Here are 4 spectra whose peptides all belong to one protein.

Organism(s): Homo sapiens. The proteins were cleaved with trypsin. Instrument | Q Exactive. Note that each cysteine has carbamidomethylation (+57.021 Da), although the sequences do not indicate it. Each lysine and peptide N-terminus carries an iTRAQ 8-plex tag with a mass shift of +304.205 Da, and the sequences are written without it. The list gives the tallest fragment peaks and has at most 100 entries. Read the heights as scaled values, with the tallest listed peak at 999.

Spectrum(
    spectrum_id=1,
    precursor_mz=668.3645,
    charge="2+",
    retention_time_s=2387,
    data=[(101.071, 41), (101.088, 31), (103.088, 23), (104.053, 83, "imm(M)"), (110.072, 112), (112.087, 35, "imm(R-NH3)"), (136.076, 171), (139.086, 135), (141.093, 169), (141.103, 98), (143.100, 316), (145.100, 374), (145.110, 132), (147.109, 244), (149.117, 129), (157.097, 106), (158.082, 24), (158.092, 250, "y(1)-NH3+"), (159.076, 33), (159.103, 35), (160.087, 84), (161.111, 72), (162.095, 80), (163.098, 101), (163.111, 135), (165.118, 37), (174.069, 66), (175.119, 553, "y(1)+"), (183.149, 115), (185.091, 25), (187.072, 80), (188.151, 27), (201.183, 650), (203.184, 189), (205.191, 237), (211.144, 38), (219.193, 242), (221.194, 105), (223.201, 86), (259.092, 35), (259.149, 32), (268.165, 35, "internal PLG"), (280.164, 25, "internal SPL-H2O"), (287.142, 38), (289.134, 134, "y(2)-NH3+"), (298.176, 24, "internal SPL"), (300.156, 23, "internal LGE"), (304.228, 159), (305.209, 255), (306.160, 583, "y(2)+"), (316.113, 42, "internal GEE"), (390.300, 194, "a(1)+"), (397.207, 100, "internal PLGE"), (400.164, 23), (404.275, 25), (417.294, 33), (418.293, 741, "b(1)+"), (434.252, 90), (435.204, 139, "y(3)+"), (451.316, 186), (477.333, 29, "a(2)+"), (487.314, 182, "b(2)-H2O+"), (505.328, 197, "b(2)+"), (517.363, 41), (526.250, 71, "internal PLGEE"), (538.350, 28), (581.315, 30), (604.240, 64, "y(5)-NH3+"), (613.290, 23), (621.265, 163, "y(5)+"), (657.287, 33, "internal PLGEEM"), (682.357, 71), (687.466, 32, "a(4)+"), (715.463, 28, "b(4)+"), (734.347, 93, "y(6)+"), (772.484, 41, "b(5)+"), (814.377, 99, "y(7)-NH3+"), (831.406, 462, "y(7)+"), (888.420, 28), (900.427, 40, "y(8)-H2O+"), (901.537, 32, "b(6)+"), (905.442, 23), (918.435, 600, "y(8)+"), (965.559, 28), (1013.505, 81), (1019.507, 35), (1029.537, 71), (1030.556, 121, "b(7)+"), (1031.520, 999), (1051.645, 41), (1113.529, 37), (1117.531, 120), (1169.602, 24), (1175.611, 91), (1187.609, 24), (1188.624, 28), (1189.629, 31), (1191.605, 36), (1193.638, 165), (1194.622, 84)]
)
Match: LSPLGEEMR [0.99]

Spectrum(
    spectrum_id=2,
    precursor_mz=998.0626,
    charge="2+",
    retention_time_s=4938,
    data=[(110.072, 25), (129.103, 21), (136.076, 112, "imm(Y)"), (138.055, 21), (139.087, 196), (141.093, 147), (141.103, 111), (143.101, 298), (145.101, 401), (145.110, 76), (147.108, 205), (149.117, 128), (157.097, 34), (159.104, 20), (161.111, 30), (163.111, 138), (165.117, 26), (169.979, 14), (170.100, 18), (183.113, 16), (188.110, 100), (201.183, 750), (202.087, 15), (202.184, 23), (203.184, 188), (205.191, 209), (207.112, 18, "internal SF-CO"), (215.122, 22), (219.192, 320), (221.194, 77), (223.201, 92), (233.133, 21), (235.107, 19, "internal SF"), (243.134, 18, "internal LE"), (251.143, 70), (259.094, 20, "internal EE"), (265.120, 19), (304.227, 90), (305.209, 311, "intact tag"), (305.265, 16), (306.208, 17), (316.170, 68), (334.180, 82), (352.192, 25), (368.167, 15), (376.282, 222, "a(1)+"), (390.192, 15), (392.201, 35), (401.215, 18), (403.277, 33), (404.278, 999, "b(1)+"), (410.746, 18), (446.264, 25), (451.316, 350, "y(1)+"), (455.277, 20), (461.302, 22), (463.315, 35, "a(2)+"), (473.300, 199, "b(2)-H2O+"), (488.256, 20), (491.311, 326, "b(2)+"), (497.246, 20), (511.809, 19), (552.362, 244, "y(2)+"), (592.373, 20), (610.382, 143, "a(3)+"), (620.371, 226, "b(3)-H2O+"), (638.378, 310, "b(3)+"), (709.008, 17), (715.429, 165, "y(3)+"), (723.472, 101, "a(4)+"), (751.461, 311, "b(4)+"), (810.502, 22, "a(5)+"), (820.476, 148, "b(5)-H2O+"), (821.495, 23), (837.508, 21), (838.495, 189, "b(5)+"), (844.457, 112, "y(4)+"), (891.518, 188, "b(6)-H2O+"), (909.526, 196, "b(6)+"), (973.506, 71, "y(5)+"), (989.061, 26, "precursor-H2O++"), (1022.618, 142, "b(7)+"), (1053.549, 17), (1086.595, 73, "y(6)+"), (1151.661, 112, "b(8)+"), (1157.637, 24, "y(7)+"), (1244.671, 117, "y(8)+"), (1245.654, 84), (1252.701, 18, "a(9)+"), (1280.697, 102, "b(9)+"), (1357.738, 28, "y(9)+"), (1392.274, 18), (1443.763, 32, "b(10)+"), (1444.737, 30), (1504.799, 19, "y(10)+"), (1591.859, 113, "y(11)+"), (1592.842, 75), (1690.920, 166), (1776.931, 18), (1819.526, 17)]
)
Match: VSFLSALEEYTK [0.99]

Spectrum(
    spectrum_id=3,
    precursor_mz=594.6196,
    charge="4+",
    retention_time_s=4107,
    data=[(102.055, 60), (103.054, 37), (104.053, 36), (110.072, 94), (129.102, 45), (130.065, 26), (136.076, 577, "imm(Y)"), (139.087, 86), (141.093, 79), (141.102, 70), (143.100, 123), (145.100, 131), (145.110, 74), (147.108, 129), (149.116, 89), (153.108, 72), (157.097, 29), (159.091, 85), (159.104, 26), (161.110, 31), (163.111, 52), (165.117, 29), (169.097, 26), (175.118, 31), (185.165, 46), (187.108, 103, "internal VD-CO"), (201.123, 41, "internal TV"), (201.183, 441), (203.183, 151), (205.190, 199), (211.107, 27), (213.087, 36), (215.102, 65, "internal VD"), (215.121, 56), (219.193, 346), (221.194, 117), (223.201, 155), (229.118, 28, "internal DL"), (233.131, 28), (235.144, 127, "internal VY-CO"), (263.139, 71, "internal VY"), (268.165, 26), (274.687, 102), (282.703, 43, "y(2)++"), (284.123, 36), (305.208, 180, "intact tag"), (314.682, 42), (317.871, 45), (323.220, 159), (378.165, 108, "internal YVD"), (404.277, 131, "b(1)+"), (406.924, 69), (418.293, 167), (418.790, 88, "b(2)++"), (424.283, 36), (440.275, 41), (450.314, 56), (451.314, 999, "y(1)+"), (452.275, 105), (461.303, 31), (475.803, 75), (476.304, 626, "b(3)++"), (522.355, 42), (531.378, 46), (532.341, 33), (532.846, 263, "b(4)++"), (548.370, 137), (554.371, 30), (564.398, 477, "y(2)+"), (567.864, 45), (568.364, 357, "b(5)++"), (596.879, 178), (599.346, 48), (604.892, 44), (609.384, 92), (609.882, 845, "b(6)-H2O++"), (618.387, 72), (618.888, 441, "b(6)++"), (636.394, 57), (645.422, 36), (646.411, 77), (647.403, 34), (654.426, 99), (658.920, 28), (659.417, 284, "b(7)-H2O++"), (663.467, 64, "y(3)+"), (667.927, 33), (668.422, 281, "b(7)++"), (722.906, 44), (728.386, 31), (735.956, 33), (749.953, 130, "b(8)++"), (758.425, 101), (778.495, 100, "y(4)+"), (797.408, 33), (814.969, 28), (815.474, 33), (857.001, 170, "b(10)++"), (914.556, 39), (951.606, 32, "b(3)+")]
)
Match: VKDLATVYVDVLK [0.99]

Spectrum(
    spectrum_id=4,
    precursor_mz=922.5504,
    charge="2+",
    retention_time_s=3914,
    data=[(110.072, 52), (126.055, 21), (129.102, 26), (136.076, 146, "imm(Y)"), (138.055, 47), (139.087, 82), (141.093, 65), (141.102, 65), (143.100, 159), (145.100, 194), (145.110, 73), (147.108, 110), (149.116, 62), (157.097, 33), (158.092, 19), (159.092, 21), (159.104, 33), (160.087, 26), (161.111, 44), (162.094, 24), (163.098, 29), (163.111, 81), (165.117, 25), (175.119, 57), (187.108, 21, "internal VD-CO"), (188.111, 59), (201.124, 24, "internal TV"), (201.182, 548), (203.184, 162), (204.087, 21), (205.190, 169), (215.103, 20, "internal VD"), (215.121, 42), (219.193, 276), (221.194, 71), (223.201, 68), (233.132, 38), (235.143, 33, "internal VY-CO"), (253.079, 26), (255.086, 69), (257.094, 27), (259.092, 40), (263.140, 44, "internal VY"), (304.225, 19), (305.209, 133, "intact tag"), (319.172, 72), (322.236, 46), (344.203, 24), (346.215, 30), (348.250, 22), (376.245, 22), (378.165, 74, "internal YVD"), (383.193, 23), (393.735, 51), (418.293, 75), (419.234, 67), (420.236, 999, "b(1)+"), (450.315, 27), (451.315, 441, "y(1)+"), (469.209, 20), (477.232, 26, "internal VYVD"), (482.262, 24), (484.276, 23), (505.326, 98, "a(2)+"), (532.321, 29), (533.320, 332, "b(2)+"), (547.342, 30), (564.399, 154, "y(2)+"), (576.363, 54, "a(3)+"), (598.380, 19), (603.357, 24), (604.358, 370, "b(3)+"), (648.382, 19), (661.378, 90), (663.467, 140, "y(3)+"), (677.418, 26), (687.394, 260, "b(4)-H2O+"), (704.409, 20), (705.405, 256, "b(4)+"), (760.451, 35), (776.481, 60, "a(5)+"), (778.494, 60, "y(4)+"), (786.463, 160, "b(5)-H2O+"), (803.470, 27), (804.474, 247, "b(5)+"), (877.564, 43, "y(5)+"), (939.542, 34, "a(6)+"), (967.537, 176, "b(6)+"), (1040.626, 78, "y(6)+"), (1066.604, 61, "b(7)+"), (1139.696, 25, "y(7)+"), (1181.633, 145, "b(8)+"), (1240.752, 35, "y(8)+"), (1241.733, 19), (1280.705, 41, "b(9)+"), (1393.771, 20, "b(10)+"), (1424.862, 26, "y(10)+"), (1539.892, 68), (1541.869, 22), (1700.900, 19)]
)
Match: DLATVYVDVLK [0.99]

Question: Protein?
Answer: Apolipoprotein A-I (APOA1, P02647).

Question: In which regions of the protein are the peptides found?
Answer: VKDLATVYVDVLK (35-47), DLATVYVDVLK (37-47), LSPLGEEMR (165-173), VSFLSALEEYTK (251-262).

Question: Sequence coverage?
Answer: The coverage comes to 34 of 267 residues, or 13%.